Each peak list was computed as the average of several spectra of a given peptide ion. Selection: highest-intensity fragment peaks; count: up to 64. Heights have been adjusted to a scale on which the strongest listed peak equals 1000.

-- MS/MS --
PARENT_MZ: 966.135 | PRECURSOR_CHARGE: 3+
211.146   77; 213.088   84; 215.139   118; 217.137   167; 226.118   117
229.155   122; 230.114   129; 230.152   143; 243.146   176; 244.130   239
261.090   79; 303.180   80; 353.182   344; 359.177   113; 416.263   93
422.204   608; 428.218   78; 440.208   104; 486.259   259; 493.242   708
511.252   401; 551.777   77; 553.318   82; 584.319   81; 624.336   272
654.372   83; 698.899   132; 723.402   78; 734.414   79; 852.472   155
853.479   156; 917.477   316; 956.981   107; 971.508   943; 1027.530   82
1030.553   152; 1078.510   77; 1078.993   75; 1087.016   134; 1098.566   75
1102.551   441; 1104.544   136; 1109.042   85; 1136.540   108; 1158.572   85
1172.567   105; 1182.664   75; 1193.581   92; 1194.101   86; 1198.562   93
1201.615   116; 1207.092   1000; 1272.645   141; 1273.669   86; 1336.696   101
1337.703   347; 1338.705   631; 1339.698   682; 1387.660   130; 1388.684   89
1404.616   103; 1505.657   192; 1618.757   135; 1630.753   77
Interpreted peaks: 303.180 (y2 +QR), 416.263 (y3 +L), 553.318 (y4 +H), 654.372 (y5 +T), 971.508 (y8 +PGY), 486.259 (y8++), 1102.551 (y9 +M), 551.777 (y9++), 1201.615 (y10 +V), 1272.645 (y11 +A), 1387.660 (y12 +D), 1630.753 (y14 +N(deam)Q), 1193.581 (y21++), 353.182 (b3 +Q(pyro)LQ), 440.208 (b4 +S), 511.252 (b5 +A), 624.336 (b6 +L), 723.402 (b7 +V), 1078.510 (y19-H2O++), 1078.993 (y19-NH3++), 422.204 (b4-H2O), 493.242 (b5-H2O), 1194.101 (y21++ isotope), 1273.669 (y11 isotope), 1388.684 (y12 isotope)
Assignment: Q(pyro)LQSALVETAQNN(deam)QDAVMPGYTHLQR
Estimated confidence: leaning
Alternatives: Q(pyro)LQSALVETAQN(deam)NQDAVMPGYTHLQR [doubtful]
Taxon: Escherichia coli

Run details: Origin (species): Escherichia coli. Peptide fragmentation: HCD.